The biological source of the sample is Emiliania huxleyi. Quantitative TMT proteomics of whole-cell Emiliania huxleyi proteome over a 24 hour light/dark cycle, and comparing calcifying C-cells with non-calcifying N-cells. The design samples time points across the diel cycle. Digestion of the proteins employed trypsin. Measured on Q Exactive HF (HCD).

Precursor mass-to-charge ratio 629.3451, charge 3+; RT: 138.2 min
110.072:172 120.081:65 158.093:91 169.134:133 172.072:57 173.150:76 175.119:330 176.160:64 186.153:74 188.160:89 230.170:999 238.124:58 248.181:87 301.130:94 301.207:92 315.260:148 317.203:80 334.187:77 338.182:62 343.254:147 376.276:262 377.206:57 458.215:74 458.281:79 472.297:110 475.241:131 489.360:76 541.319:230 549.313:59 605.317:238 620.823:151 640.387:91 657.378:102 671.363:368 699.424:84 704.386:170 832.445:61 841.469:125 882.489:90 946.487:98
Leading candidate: (+229.16)-M(+15.99)IDVAGNVGIPVHYR
Probability: 99%
Calculated mass: 1885.0083 Da
Mass error: +2.7 ppm
Intensity explained: 62%
Bonds covered: 10 of 14
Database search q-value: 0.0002
Order taken from the database: I2-D3, A5-G6, G9-I10, P11-V12
Fragment annotation: y1 +R = 175.119, y2 +Y = 338.182, y3 +H = 475.241, y3(2+) = 238.124, y5 +PV = 671.363, y7 +GI = 841.469, b1 +(+229.16)-M(+15.99) = 377.206, b3 +ID = 605.317, b4 +V = 704.386, b6 +AG = 832.445, b7 +N = 946.487, y1-17 = 158.093, y3-17 = 458.215, b3-64 = 541.319, b4-64 = 640.387, b7-64 = 882.489, int PVH = 334.187, imm(H) = 110.072, cleaved tag = 230.170